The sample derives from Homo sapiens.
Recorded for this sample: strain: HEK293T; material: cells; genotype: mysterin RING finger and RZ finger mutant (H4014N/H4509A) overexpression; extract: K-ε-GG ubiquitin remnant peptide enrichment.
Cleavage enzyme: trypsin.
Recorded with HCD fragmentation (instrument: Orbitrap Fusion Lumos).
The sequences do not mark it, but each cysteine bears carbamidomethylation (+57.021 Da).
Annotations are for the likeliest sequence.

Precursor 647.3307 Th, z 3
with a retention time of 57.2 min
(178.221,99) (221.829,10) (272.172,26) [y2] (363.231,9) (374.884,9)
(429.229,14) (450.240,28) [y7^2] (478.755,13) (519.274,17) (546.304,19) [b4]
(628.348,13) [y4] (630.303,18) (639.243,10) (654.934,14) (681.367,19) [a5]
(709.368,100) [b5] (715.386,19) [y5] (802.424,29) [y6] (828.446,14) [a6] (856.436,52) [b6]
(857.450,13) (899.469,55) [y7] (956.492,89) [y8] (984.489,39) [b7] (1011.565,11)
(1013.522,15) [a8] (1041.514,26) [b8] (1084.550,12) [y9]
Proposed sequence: RFELYFQGPSSNK[GG]PR (confidence 99%)
Modified residues: a diglycine remnant of ubiquitin on K13
Elemental formula: C87H130N26O25
Error: +0.1 ppm
Bonds covered: 9 of 14
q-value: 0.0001
Protein: DNA replication licensing factor MCM7 (MCM7, P33993)
Location: 133-147
Protein's organism: Homo sapiens
Residues whose order the peaks leave open: R1-L4, N12-K13, P14-R15